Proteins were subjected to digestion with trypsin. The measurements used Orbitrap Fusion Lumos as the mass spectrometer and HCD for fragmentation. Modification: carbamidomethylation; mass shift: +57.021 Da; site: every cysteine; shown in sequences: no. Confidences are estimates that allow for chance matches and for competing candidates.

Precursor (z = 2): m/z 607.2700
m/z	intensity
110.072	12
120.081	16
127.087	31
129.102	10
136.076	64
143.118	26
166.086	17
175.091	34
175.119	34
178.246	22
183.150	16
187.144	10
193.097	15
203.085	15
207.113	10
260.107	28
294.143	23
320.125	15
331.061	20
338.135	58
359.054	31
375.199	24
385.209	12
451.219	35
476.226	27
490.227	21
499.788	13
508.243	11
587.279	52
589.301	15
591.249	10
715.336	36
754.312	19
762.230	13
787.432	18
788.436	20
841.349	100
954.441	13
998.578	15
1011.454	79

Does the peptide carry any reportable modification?
Modifications to report: none.

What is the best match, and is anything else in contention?
AMGISYDWDR (99%)

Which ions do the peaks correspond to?
y1	175.119
y3	476.226
y4	591.249
y5	754.312
y6	841.349
y7	954.441
y8	1011.454
b2	203.085
b3	260.107
a2	175.091
Y immonium	136.076

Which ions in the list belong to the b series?
b2 and b3.

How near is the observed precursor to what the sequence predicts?
Using the theoretical m/z of 607.2690, one obtains an error of +1.7 ppm.

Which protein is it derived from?
Leucine--tRNA ligase (leuS, Q2RKZ1), residues 114 to 123; number of other genes with the same peptide: 1.

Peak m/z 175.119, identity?
Identity of m/z 175.119: y1 - the last residue (R), charge 1+.